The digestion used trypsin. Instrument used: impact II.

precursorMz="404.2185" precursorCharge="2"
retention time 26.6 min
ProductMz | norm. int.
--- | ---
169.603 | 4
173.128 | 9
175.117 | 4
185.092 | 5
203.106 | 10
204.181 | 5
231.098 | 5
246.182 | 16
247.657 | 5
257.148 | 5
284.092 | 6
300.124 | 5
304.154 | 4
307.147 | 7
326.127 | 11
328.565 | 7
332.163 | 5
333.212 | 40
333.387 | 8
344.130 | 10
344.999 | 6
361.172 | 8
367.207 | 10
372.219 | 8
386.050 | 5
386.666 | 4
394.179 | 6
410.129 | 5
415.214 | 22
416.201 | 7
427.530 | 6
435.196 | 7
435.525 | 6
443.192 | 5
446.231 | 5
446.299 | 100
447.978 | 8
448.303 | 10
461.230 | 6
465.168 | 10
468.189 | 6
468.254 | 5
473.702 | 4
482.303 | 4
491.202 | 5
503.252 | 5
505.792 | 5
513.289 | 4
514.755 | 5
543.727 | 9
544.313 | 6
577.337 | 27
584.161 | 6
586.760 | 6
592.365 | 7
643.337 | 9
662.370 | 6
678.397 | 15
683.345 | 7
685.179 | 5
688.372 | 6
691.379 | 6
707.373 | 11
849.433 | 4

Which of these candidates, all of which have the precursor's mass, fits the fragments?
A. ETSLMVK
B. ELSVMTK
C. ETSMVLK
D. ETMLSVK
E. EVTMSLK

(D)
The matched b and y ions number 4 for A, 1 for B, 3 for C, 6 for D and 1 for E.

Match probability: 0.95
Labelled peaks:
* 446.299 = y4
* 333.212 = y3
* 577.337 = y5
* 246.182 = y2
* 678.397 = y6
* 344.130 = b3-H2O
* 203.106 = a2
* 332.163 = internal MLS
* 231.098 = b2